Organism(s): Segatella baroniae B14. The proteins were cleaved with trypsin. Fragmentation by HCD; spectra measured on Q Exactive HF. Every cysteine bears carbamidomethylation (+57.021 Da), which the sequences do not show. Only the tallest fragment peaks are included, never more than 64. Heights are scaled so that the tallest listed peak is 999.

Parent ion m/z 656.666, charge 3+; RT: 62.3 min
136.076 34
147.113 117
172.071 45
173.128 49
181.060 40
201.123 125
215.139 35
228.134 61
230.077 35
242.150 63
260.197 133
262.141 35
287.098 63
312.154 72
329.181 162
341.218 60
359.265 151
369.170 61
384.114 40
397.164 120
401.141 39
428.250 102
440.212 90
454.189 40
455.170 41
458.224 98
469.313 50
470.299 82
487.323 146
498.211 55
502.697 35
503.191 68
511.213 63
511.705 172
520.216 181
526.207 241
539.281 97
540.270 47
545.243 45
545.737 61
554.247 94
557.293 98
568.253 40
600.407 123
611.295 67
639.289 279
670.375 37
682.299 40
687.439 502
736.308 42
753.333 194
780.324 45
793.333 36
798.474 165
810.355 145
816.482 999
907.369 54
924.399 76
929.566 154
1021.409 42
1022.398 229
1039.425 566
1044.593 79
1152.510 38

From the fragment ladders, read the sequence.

The neutral mass calculated from the precursor m/z 656.666 and charge 3+ is 1966.976 Da.

y ladder as read from the C-terminus, with water plus a proton (19.018) as the base:
y1 147.113: +128.095 = K
y2 260.197: +113.084 = L/I
y3 359.265: +99.068 = V
y4 487.323: +128.058 = Q
y5 600.407: +113.084 = L/I
y6 687.439: +87.032 = S
y7 816.482: +129.043 = E
y8 929.566: +113.084 = L/I
y9 1044.593: +115.027 = D
Last y ion to whole peptide (MH+): 923.39 = a gap of unknown composition

Starting from a proton (1.007), the b series reads from the N-terminus:
b? 397.164: +396.157 = a gap of unknown composition
b? 526.207: +129.043 = E
b? 639.289: +113.082 = L/I
b? 753.333: +114.044 = N
b? 810.355: +57.022 = G
b? 924.399: +114.044 = N
b? 1039.425: +115.026 = D
b? 1152.510: +113.085 = L/I

Sequence with mass gaps: [396.157 Da]ELNGNDLESLQVLK. L = Leu or Ile.

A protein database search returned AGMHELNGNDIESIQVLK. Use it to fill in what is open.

Gap 396.157 -> AGMH (396.158)
The whole peptide comes to 1966.978 Da, against 1966.976 measured.

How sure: confident, 99%
Interpreted peaks: 816.482: y7; 1039.425: b10; 687.439: y6; 639.289: b6; 526.207: b5; 1022.398: b10-NH3; 753.333: b7; 520.216: b10++; 511.705: b10-NH3++; 798.474: y7-H2O; 329.181: int(SIQ); 929.566: y8; 359.265: y3; 487.323: y4; 810.355: b8; 260.197: y2; 201.123: int(SI); 600.407: y5; 397.164: b4; 147.113: y1; 428.250: int(SIQV); 458.224: int(ESIQ); 470.299: y4-NH3; 1044.593: y9; 924.399: b9; 611.295: a6; 511.213: b10-H2O++; 287.098: int(GND); 242.150: int(IQ); 228.134: int(LN); 369.170: a4; 341.218: int(IQV); 498.211: a5; 907.369: b9-NH3; 469.313: y4-H2O; 173.128: int(SI-CO); 172.071: int(NG); 736.308: b7-NH3; 1021.409: b10-H2O; 455.170: int(GMHE); 454.189: b9-NH3++; 401.141: int(NGND); 1152.510: b11; 793.333: b8-NH3; 230.077: int(ND)